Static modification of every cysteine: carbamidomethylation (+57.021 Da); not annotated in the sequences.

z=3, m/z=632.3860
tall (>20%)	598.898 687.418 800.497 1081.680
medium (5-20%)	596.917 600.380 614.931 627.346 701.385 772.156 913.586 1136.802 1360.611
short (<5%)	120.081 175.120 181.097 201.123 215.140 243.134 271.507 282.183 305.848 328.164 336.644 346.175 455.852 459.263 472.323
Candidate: EILPTFLPAIISQLALR (confident)
Mods: none; Chemical formula: C90H151N21O23; Precursor mass error: +3.7 ppm; Intensity explained: 69%; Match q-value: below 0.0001; Organism: Toxoplasma gondii; Precursor neutral mass: 1894.136 Da; Residues the ladder does not order: E1-I2, L3-F6, P8-A9, L14-L16
Annotated peaks: 1081.680 y10 | 800.497 y7 | 687.418 y6 | 600.380 y5 | 913.586 y8 | 701.385 b6 | 627.346 int PTFLPA | 346.175 int PTF | 459.263 int LPTF | 328.164 int PTF-H2O | 472.323 y4 | 215.140 a2 | 243.134 b2 | 120.081 imm. F | 175.120 y1 | 282.183 int LPA | 201.123 int IS

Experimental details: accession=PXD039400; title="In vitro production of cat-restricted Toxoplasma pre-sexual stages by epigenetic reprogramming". Species listed for the study: Homo sapiens and Toxoplasma gondii RH. Sample conditions: strain: RH AP2XII-1 mAID / AP2XI-2 mAID; material: infected human foreskin fibroblast cells; genotype: AP2XII-1 and AP2XI-2 conditional double knockdown (auxin-inducible degron); treatment: indole-3-acetic acid (AP2 depletion); time: 48 h; medium: DMEM with 10% fetal bovine serum. Digestion enzyme: trypsin. Mass spectrometer: Q Exactive HF.